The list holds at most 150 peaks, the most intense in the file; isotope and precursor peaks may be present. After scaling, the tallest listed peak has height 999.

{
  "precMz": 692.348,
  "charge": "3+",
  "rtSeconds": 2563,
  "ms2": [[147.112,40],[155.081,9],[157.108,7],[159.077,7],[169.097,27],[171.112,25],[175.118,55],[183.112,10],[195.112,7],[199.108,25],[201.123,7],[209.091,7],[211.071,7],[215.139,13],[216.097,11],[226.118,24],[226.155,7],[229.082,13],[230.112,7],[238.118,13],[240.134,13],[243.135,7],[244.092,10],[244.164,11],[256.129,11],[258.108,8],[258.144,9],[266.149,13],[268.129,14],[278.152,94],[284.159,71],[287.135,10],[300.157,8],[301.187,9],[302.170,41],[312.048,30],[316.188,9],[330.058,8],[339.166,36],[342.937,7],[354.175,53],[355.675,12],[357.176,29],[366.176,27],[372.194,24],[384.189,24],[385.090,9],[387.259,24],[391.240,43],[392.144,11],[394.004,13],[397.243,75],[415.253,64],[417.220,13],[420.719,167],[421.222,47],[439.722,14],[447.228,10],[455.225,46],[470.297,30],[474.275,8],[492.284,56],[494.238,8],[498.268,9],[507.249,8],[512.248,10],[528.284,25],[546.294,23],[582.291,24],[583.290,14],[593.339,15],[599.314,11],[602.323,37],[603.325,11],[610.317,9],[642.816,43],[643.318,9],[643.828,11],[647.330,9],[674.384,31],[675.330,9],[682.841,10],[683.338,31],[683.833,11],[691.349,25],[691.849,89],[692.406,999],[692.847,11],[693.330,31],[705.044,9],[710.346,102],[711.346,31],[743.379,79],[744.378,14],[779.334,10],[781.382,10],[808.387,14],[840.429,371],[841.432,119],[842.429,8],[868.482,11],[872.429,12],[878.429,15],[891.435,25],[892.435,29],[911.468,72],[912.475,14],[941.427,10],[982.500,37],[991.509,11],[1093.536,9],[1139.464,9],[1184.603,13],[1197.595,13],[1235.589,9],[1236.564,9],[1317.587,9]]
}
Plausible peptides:
  PTSAPQQPASQAAPPTQGQGR, very high
PTMs: none; Calculated mass: 2074.0192 Da; Bond coverage: 11 of 20; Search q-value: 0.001; Source protein: Synapsin-1 (SYN1, H9EU66); Position in protein: 511-531; Termini: one end was not made by the enzyme; Order taken from the database: P1-T2, S3-A4, P5-Q6, P8-A9, S10-Q11, P15-Q17, G18-G20
Peaks accounted for: 175.12 = y1, 417.22 = y4, 743.38 = y7, 372.19 = y7(2+), 840.43 = y8, 420.72 = y8(2+), 911.47 = y9, 982.50 = y10, 1197.60 = y12, 683.34 = y14(2+), 199.11 = b2, 357.18 = b4, 582.29 = b6, 710.35 = b7, 878.43 = b9, 1093.54 = b11, 1235.59 = b13, 157.11 = y1-H2O, 447.23 = y9-H2O(2+), 268.13 = b3-H2O, 339.17 = b4-H2O, 171.11 = a2, 258.14 = a3, 159.08 = int SA, 169.10 = int AP, 195.11 = int PP, 216.10 = int SQ, 226.12 = int PQ, 230.11 = int TQ, 238.12 = int SAP-H2O, 240.13 = int AAP, 256.13 = int SAP, 266.15 = int APP, 287.14 = int ASQ, 354.18 = int PQQ, 384.19 = int SAPQ, 455.23 = int PASQA, 512.25 = int PTQGQ, 421.22 = y8(2+) iso1, 583.29 = b6 iso1, 711.35 = b7 iso1, 744.38 = y7 iso1, 841.43 = y8 iso1, 842.43 = y8 iso2, 912.48 = y9 iso1

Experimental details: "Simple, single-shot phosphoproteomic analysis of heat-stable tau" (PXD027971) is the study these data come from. Organisms in this study: Macaca mulatta and Rattus norvegicus. Recorded for this sample: material: dorsolateral prefrontal cortex; time: 25.3 years of age; age group: aged; extract: heat-stable fraction, total lysate (unenriched). The digest was prepared with trypsin. Mass spectrometer: Q Exactive.